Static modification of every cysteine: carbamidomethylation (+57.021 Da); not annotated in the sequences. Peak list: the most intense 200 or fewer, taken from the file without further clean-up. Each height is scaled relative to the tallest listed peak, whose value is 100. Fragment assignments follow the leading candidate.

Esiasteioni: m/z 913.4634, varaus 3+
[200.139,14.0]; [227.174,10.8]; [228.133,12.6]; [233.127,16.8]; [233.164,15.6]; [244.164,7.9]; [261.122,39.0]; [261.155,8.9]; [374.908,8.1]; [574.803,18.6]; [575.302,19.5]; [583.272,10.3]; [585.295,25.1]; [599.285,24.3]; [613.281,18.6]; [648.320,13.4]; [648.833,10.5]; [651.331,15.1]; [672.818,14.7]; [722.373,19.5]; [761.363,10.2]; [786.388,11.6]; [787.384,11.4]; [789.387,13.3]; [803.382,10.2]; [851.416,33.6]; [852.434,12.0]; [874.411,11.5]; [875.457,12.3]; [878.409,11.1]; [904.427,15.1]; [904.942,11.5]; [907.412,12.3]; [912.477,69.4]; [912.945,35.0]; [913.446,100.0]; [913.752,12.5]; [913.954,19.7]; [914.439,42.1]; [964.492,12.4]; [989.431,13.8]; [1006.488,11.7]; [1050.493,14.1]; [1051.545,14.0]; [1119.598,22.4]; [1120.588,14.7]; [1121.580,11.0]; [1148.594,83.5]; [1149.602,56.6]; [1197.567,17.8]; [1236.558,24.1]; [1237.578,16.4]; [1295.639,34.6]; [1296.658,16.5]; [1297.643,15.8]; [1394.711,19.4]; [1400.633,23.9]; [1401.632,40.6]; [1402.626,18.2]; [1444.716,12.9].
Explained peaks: parent(3+) 913.45; y11 1148.59; y11 M+1 1149.60; y12 1295.64; y8 851.42; b12(2+) 599.29; y11(2+) M+1 575.30; y7 722.37; y13 1394.71; y11(2+) 574.80; b6 613.28; b12 1197.57; y6 651.33; b13(2+) 672.82; y10 1051.55; y12(2+) 648.32; y9 964.49; y17-NH3(2+) 904.94
Peptide: APDSEIKGDANVFVFPSLEAGNIGYK [90%]
Theoretical neutral mass: 2737.3599 Da
Error: +3.1 ppm
Matched intensity: 41%
Backbone bonds with an ion: 10 of 25
Source protein: Phosphate acetyltransferase (eutD, A0ABM5M2B2)
Residues: 252-277
Species: Bacillus atrophaeus
Measured neutral mass: 2737.368 Da
Stretches of unproven order: A1-I6, K7-V12, G21-K26

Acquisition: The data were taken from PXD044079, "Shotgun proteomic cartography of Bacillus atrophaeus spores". In terms of species, the sample is from Bacillus atrophaeus ATCC 9372. Spore proteins briefly migrated on SDS-PAGE, excised as a single band, trypsin digested, and analysed by LC-MS/MS on a Q Exactive HF. Conditions of this sample: strain: ATCC 9372; material: spores; extract: SDS-PAGE single band, trypsin digest. The peptides come from proteins digested with trypsin. Which instrument? Q Exactive HF.